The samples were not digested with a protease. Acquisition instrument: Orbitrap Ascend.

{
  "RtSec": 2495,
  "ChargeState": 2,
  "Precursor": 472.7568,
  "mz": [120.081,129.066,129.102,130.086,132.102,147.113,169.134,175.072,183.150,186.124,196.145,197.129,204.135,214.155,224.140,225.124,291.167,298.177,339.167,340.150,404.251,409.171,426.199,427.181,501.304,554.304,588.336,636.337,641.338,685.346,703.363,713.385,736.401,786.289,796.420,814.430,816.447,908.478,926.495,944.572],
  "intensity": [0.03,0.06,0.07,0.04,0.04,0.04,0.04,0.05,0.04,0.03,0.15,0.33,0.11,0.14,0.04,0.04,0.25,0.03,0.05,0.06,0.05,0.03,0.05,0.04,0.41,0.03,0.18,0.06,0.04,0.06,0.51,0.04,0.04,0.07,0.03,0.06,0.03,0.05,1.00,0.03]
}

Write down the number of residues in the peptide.
Its length is 9 residues.

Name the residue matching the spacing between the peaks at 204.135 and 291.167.
It works out to 87.032, which fits serine (S) (residue mass 87.032).

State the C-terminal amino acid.
Lysine (K).

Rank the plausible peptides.
QIDSPLSGK
P(correct): 99%

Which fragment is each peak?
y7+ 703.36
y5+ 501.30
y3+ 291.17
y6+ 588.34
a2+ 214.16
y2+ 204.14
y1-H2O+ 129.10
b6-H2O+ 636.34
y7-H2O+ 685.35
b3-NH3+ 340.15
y4+ 404.25
b3-H2O+ 339.17
b4-H2O+ 426.20
b4-NH3+ 427.18
b2-H2O+ 224.14
y1-NH3+ 130.09
y1+ 147.11
b2-NH3+ 225.12
y8+ 816.45
internal SPL 298.18
y2-H2O+ 186.12

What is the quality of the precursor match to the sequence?
Compared with the calculated m/z (472.7560), the error amounts to +1.7 ppm.